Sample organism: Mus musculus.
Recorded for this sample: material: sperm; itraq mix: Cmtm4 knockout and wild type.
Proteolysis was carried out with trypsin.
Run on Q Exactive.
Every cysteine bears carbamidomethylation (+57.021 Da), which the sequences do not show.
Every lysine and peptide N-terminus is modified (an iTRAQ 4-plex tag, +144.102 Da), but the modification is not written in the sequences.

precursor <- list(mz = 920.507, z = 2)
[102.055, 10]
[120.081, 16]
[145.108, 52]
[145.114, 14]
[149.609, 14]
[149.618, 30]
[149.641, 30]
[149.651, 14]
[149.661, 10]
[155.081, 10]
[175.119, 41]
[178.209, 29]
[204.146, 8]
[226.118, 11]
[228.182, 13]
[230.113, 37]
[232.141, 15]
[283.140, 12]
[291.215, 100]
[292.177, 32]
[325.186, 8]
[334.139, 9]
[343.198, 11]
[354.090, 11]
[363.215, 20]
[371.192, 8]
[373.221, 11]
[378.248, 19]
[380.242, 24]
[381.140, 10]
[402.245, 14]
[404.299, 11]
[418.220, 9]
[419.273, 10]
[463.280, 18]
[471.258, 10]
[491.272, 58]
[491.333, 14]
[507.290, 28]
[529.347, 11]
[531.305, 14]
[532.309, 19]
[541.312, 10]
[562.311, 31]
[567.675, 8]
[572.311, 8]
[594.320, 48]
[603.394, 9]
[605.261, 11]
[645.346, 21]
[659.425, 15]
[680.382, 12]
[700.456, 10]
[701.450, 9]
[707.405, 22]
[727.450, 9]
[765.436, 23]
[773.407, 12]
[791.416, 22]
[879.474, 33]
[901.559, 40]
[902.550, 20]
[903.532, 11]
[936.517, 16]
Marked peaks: imm E (102.055); imm F (120.081); whole tag (145.108); y1 (291.215); b1 (292.177); int TQI-H2O (325.186); int TQI (343.198); b2 (363.215); y2-H2O (402.245); a3 (463.280); int QITQ (471.258); b3 (491.272); y3 (507.290); b4 (562.311); y4 (594.320); b5-H2O (645.346); y5 (707.405); b6-H2O (773.407); b6 (791.416); y7 (936.517)
Hits:
1. FAQATQITQISSEK - near certain
Mods: only the fixed ones
Molecular formula: C75[13C]6H134N20[15N]2O26
Theoretical neutral mass: 1838.9982 Da
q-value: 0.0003
Protein: Spermatogenesis-associated protein 32 (Spata32, Q8C5V0)
Location: 234-247
Taxon: Mus musculus
Neutral mass: 1838.999 Da